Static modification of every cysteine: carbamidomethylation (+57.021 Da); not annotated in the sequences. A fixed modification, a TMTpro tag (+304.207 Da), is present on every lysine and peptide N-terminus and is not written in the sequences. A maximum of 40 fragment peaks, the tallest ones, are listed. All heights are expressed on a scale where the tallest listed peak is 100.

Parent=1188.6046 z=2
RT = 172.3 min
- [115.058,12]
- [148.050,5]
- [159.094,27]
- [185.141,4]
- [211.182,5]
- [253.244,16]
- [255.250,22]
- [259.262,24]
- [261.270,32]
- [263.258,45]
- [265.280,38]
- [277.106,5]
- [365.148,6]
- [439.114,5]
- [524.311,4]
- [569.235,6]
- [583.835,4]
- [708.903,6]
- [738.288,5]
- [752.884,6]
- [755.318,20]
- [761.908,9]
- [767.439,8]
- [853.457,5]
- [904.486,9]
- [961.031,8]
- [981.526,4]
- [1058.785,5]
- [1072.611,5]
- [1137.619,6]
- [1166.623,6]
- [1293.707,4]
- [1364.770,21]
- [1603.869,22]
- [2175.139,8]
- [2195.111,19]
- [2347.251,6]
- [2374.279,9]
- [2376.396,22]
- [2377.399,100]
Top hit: ANYLSQALQAGTVWINCY (90%)
Chemical formula: C101[13C]7H163N25[15N]2O31S; Explained intensity: 19%; Cleavages seen: 5 of 17; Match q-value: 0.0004; Observed mass: 2375.195 Da; Peptide ends: one end was not made by the enzyme
What each peak is: 159.09 immonium W | 569.24 y4 | 738.29 y5-NH3 | 755.32 y5 | 981.53 b6 | 1293.71 b9 | 1603.87 b13-H2O | 2195.11 b17

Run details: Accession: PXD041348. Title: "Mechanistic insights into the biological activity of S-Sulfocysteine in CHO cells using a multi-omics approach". In terms of species, the sample is from Cricetulus griseus. Recorded for this sample: run type: fraction series; strain: CHO-K1 GS; material: cells; extract: tryptic peptides, high pH reversed-phase fraction; fraction: fraction 4. Peptides were generated by digestion with trypsin. The data come from timsTOF Pro.